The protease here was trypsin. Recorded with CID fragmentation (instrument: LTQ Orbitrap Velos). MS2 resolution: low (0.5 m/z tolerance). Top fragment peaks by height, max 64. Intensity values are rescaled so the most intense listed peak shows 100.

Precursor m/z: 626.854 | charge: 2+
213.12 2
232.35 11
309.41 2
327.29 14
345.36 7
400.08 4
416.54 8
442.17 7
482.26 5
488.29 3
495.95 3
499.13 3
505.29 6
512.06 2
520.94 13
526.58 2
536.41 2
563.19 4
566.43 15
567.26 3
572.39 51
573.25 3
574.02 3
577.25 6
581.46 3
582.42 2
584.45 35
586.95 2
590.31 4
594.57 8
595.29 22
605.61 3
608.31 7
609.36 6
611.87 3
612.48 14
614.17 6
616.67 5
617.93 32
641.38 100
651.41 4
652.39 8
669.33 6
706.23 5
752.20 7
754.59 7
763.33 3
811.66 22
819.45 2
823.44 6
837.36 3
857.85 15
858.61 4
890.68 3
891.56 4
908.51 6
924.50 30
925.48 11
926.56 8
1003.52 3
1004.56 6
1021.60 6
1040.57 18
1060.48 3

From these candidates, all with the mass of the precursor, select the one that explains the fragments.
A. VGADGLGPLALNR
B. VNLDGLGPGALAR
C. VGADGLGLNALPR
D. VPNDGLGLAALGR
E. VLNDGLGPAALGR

Answer: E
How many b and y ions match? 2 for A, 12 for B, 2 for C, 7 for D and 20 for E.

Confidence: near certain
Annotated peaks:
ion	m/z
y2	232.35
y3	345.36
y4	416.54
y6	584.45
y7	641.38
y8	754.59
y9	811.66
y11	1040.57
y11++	520.94
b3	327.29
b6	612.48
b7	669.33
b11	1021.60
y6-H2O	566.43
b3-H2O	309.41
b5-NH3	482.26
b6-H2O	594.57
b6-NH3	595.29
b7-H2O	651.41
b7-NH3	652.39
b9-H2O	819.45
b10-H2O	890.68
b10-NH3	891.56
b11-NH3	1004.56
precursor-H2O++	617.93
y6-H2O iso1	567.26